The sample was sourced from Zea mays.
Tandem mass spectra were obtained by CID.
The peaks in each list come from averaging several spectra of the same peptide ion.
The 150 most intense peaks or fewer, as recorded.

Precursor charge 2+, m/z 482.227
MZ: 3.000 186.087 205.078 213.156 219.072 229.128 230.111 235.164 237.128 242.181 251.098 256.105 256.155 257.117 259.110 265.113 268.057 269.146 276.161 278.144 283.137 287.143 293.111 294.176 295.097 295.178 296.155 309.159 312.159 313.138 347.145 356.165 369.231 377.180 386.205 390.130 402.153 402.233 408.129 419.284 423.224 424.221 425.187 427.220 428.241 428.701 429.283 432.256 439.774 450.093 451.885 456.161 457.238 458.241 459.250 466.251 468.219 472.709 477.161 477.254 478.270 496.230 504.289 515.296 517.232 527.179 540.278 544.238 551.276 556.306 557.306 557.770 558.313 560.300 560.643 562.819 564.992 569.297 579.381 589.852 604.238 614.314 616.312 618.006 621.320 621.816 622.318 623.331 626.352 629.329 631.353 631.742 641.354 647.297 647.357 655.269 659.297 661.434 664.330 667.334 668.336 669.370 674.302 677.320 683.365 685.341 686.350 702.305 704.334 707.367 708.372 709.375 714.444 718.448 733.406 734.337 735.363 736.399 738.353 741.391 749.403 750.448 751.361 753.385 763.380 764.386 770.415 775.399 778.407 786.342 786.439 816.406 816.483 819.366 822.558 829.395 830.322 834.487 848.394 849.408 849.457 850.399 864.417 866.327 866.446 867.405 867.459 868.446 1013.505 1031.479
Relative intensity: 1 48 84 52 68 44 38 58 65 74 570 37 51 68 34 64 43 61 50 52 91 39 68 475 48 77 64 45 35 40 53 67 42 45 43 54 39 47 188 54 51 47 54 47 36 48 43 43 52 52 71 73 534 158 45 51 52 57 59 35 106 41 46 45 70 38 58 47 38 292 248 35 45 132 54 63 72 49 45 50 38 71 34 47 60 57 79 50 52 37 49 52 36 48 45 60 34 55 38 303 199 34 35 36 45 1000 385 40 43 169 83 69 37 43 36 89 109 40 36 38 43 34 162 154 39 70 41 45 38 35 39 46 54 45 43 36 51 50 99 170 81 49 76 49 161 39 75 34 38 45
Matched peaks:
251.098 → a2
276.161 → y2-H2O
294.176 → y2
295.178 → y2 isotope
390.130 → b3-H2O
408.129 → b3
457.238 → y3
458.241 → y3 isotope
459.250 → y3 2nd isotope
556.306 → y4
667.334 → y5-H2O
668.336 → y5-H2O isotope
685.341 → y5
686.350 → y5 isotope
848.394 → y6
Best match: DYEVYFK
ID confidence: firm
PTMs: none | Order not shown by the fragments: F6-K7